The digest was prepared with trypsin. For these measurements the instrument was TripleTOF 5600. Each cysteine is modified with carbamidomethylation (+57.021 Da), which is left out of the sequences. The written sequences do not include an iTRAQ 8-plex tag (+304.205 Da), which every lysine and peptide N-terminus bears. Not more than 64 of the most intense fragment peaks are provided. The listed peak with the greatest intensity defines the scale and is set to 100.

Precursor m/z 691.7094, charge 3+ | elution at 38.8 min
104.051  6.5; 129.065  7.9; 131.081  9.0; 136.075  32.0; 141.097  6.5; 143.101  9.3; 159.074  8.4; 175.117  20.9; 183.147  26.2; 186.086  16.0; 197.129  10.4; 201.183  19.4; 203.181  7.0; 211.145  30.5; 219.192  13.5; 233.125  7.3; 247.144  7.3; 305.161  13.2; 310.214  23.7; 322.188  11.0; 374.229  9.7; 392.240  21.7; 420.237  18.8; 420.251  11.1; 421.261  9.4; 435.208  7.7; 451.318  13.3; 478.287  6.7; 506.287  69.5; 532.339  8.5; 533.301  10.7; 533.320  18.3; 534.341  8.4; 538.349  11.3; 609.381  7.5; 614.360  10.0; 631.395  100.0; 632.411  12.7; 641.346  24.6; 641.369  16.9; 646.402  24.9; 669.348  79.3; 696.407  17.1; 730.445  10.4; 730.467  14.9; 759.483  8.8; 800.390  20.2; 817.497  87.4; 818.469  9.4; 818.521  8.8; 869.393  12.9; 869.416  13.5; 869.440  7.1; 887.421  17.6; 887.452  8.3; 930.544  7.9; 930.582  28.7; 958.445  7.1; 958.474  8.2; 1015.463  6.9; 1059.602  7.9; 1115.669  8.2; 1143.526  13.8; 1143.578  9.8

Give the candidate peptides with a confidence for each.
{"SNYMSAGQISVPIVFR": "99%"}

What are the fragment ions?
ion	m/z
M immonium	104.051
internal-AG	129.065
Y immonium	136.075
y(1)	175.117
internal-GQ	186.086
internal-VP	197.129
internal-PI	211.145
internal-VF	247.144
y(2)-NH3	305.161
internal-VPI	310.214
y(2)	322.188
b(1)	392.240
y(3)	421.261
a(2)	478.287
b(2)	506.287
y(4)	534.341
y(5)-NH3	614.360
y(5)	631.395
a(3)	641.346
b(3)	669.348
y(6)	730.467
b(4)	800.390
y(7)	817.497
b(5)-H2O	869.416
b(5)	887.421
y(8)	930.582
b(6)	958.474
b(7)	1015.463
y(10)	1115.669
b(8)	1143.526

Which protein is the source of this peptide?
Pyruvate dehydrogenase E1 component subunit beta (Ahy_B04g071998, A0A444ZM49), residues 136 to 151; it is shared, with other genes numbering 4.

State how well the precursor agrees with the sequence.
A theoretical m/z of 691.7083 puts the error at +1.6 ppm.